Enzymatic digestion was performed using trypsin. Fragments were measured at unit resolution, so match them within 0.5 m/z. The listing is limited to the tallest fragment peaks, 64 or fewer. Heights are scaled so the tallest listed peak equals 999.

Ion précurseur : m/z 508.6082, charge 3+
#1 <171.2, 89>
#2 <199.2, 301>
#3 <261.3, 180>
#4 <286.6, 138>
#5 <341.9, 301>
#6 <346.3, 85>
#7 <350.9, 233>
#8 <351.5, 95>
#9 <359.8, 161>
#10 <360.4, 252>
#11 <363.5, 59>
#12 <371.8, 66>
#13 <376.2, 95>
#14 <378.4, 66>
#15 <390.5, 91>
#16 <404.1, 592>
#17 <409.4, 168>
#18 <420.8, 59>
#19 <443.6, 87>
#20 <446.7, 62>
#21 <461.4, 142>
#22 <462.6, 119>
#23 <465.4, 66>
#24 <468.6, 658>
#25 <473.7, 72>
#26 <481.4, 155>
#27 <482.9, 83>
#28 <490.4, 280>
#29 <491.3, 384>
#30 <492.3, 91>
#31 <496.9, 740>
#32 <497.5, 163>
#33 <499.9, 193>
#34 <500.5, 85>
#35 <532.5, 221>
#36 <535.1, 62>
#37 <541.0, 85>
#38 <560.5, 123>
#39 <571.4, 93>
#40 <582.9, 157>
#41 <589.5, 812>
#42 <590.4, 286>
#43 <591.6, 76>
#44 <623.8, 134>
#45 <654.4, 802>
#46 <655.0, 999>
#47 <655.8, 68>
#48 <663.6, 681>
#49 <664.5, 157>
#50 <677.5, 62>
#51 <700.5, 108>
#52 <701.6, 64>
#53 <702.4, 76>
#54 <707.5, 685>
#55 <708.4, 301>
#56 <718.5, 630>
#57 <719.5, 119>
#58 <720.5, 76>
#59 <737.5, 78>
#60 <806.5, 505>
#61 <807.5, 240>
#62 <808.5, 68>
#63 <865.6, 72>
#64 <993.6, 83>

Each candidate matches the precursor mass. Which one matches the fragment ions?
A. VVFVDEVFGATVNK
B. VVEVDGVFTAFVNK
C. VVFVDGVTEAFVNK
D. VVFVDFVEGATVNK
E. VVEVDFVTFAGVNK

VVFVDFVEGATVNK, listed as D.

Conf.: secure, 99%
Peak identities:
  261.3 y2
  360.4 y3
  461.4 y4
  589.5 y6
  718.5 y7
  359.8 y7++
  409.4 y8++
  482.9 y9++
  663.6 y12++
  199.2 b2
  346.3 b3
  560.5 b5
  707.5 b6
  806.5 b7
  404.1 b7++
  468.6 b8++
  496.9 b9++
  582.9 b11++
  571.4 y6-H2O
  171.2 a2
  532.5 y5 or b10++
  590.4 y6 isotope
  708.4 b6 isotope
  719.5 y7 isotope
  807.5 b7 isotope